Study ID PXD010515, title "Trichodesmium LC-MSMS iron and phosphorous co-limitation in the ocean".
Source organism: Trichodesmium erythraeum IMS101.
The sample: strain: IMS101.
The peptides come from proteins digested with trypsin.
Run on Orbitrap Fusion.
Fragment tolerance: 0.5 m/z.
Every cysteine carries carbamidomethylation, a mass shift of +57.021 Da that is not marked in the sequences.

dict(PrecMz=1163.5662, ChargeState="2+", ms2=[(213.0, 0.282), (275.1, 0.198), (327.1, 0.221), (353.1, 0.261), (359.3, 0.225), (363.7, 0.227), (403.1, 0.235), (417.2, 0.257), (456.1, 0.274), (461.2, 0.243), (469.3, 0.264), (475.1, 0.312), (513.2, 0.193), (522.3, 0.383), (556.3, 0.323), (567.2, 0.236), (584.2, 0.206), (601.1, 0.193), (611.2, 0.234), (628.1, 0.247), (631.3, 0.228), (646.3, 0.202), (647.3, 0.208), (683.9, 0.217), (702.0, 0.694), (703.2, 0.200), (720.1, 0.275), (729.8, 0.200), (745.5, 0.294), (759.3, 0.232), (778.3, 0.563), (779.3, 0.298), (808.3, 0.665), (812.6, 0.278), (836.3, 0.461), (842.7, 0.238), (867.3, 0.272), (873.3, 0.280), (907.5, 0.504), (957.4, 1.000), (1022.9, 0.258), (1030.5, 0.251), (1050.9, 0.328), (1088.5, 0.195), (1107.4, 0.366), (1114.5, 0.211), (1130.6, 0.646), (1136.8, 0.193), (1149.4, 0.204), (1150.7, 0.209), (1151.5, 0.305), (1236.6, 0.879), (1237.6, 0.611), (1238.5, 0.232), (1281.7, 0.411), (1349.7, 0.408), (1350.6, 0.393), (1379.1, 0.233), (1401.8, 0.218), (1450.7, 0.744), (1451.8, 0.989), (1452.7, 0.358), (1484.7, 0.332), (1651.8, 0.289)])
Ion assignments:
359.3 y3
469.3 y4-H2O
759.3 b7-H2O
778.3 y6
779.3 y6 M+1
907.5 y7
1236.6 y10
1237.6 y10 M+1
1349.7 y11
1350.6 y11 M+1
1450.7 y12
Matches:
1. SGIECETVTLSEIEYQQALR 0.90
PTMs: only the fixed ones; Calculated mass: 2325.1158 Da; Mass error: +0.9 ppm; Matched intensity: 24%; Bonds covered: 6 of 19; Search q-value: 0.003; Protein: MazG nucleotide pyrophosphohydrolase (Tery_2149, Q113E1); Location: 20-39; Measured neutral mass: 2325.118 Da; Stretches of unproven order: S1-V8, S11-I13, Y15-Q17, A18-R20